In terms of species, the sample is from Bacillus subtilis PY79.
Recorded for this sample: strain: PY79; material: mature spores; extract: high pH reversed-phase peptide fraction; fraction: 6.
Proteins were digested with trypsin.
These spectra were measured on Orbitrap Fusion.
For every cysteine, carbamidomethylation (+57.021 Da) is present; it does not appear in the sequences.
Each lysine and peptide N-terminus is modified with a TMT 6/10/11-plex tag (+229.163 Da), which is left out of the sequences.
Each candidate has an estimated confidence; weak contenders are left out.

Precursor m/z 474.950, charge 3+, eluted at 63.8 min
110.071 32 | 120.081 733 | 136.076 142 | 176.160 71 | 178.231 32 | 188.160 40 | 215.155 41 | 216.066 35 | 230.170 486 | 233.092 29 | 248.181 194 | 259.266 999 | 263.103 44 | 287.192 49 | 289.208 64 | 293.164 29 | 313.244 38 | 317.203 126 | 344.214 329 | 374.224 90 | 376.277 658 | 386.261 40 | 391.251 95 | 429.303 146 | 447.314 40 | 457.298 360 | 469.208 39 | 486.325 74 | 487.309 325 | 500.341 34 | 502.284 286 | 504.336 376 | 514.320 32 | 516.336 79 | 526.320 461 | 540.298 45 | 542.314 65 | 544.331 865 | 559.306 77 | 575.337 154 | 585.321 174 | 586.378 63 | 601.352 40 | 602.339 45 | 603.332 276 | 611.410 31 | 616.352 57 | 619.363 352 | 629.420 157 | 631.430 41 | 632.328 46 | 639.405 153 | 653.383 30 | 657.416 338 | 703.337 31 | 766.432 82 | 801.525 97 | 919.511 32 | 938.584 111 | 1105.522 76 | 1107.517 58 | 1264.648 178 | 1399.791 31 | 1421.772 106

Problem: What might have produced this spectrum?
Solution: NISLFDQK
Match confidence: very high, 99%

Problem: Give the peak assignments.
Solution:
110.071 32 unassigned | 120.081 733 imm F | 136.076 142 unassigned | 176.160 71 unassigned | 178.231 32 unassigned | 188.160 40 unassigned | 215.155 41 unassigned | 216.066 35 unassigned | 230.170 486 cleaved tag | 233.092 29 unassigned | 248.181 194 unassigned | 259.266 999 unassigned | 263.103 44 internal-FD | 287.192 49 unassigned | 289.208 64 unassigned | 293.164 29 unassigned | 313.244 38 unassigned | 317.203 126 unassigned | 344.214 329 b(1) | 374.224 90 unassigned | 376.277 658 y(1) | 386.261 40 unassigned | 391.251 95 unassigned | 429.303 146 a(2) | 447.314 40 unassigned | 457.298 360 b(2) | 469.208 39 unassigned | 486.325 74 y(2)-18 | 487.309 325 y(2)-17 | 500.341 34 unassigned | 502.284 286 unassigned | 504.336 376 y(2) | 514.320 32 unassigned | 516.336 79 a(3) | 526.320 461 b(3)-18 | 540.298 45 unassigned | 542.314 65 unassigned | 544.331 865 b(3) | 559.306 77 unassigned | 575.337 154 unassigned | 585.321 174 unassigned | 586.378 63 unassigned | 601.352 40 y(3)-18 | 602.339 45 y(3)-17 | 603.332 276 unassigned | 611.410 31 unassigned | 616.352 57 unassigned | 619.363 352 y(3) | 629.420 157 a(4) | 631.430 41 unassigned | 632.328 46 unassigned | 639.405 153 b(4)-18 | 653.383 30 unassigned | 657.416 338 b(4) | 703.337 31 unassigned | 766.432 82 y(4) | 801.525 97 unassigned | 919.511 32 b(6) | 938.584 111 unassigned | 1105.522 76 unassigned | 1107.517 58 unassigned | 1264.648 178 unassigned | 1399.791 31 unassigned | 1421.772 106 unassigned

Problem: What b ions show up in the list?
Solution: b1, b2, b3, b4 and b6.

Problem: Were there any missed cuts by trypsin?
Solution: None.